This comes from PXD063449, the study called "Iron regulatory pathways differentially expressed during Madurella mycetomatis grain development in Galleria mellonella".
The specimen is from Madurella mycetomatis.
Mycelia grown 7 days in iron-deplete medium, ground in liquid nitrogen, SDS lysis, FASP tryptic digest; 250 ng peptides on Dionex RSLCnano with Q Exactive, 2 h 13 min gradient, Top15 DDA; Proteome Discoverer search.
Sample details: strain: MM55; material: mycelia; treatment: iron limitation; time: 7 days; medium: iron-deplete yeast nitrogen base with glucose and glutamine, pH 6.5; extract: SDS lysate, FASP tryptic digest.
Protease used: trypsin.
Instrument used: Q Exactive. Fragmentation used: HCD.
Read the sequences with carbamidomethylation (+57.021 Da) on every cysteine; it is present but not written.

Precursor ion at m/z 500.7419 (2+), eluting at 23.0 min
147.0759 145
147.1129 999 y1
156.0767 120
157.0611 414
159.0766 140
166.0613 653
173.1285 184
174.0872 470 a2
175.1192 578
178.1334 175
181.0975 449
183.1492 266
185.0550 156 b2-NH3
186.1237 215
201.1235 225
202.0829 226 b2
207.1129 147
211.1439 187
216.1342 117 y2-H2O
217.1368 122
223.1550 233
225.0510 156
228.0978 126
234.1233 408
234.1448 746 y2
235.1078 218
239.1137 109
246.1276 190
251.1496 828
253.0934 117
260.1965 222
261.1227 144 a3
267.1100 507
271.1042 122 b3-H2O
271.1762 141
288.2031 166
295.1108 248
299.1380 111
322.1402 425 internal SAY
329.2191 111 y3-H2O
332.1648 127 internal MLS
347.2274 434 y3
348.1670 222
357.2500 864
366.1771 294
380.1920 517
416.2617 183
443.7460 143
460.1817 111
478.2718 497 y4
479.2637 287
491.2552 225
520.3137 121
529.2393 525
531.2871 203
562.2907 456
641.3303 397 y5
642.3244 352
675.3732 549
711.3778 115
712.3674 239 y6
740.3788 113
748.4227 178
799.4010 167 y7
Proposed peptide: NSSAYMLSK 99%
Molecular formula: C42H69N11O15S | Calculated mass: 999.4695 Da | Error: -0.3 ppm | Bonds covered: 7 of 8 | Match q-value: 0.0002 | Source protein: mitochondrial processing peptidase (MMYC01_208510, A0A175VUV3) | Taxon: Madurella mycetomatis | Precursor neutral mass: 999.469 Da | Cleavage: one end was not made by the enzyme